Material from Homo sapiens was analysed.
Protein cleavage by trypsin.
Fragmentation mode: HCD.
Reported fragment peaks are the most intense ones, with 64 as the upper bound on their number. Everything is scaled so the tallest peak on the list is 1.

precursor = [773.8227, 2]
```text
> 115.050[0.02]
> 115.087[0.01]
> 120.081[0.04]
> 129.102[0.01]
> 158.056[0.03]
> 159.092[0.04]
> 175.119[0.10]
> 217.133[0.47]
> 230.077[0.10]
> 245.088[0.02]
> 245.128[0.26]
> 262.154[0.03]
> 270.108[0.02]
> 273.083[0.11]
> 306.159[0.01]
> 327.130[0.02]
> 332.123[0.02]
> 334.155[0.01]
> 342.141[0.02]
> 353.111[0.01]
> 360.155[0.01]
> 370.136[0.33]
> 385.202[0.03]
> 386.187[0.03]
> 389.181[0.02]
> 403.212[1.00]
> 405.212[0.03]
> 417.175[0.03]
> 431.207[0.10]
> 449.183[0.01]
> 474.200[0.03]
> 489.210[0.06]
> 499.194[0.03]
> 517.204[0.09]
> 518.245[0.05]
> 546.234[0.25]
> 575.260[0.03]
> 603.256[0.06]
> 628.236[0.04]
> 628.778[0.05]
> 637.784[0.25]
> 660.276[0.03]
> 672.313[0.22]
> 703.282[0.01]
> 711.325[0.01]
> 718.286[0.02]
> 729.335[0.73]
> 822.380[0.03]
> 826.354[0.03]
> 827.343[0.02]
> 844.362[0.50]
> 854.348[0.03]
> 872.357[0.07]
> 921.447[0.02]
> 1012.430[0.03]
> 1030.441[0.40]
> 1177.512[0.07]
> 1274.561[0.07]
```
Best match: [+43.0058]-GGDPFWDGPGDPMR
Match confidence: high, 99%
Modified residues: carbamylation on the N-terminus; Calculated monoisotopic mass: 1545.6307 Da; Bonds covered: 12 of 13; Protein: Serine/threonine-protein phosphatase 1 regulatory subunit 10 (PPP1R10, Q96QC0)
Identified fragments:
403.212,y3
729.335,y7
844.362,y8
217.133,int PF-CO
1030.441,y9
370.136,b4
245.128,int PF
637.784,y11^2+
546.234,int DPFW
672.313,y6
273.083,b3
431.207,int PFW
175.119,y1
517.204,b5
1274.561,y11
1177.512,y10
489.210,a5
603.256,int PFWDG
628.778,y11-H2O^2+
518.245,y4
159.092,immonium W
120.081,immonium F
826.354,y8-H2O
499.194,b5-H2O
575.260,y5
1012.430,y9-H2O
417.175,int GDPF
385.202,y3-H2O
158.056,b2
386.187,y3-NH3
327.130,int DGPG
342.141,a4
270.108,int GDP
245.088,a3
360.155,int DPF
711.325,y7-H2O
334.155,int FW
703.282,b6
449.183,int FWD
306.159,y2